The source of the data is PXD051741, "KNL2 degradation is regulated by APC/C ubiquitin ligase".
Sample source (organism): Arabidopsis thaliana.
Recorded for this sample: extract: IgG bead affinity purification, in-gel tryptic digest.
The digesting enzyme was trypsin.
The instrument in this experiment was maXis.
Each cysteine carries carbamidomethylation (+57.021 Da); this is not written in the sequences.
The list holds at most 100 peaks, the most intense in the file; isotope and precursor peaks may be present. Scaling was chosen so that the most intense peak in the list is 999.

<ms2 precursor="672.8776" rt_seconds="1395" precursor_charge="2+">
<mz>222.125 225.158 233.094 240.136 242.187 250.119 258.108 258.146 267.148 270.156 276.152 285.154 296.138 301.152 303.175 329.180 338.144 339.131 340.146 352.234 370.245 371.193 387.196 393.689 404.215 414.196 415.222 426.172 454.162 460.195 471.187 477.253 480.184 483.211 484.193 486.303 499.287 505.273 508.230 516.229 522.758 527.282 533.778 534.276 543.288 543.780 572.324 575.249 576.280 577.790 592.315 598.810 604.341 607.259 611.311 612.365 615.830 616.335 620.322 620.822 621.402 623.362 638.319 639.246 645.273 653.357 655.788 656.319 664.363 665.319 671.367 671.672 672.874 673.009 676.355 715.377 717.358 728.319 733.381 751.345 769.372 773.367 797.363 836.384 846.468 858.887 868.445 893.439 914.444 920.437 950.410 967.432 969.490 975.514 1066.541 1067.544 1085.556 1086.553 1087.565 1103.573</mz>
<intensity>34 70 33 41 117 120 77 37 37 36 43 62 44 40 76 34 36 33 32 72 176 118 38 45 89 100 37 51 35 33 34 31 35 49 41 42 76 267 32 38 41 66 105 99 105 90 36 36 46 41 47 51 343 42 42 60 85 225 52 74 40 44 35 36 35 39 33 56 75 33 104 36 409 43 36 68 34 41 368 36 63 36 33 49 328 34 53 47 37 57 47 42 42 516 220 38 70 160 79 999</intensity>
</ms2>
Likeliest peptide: LKQELEVTTQR
Reliability: 0.99
Other candidates: nothing close
Modified residues: none
Chemical formula: C57H101N17O20
Intensity explained: 58%
Bonds covered: 8 of 10
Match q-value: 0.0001
Residues whose order the peaks leave open: Q10-R11
Peak identities:
303.175 → y2
505.273 → y4
604.341 → y5
733.381 → y6
846.468 → y7
975.514 → y8
1103.573 → y9
616.335 → y10^2+
242.187 → b2
370.245 → b3
499.287 → b4
612.365 → b5
387.196 → y3-NH3
715.377 → y6-H2O
415.222 → y7-NH3^2+
1085.556 → y9-H2O
1086.553 → y9-NH3
543.288 → y9-H2O^2+
543.780 → y9-NH3^2+
225.158 → b2-NH3
352.234 → b3-H2O
664.363 → parent-NH3^2+
672.874 → parent^2+
258.108 → QE internal
371.193 → QEL internal
1087.565 → y9-NH3 isotope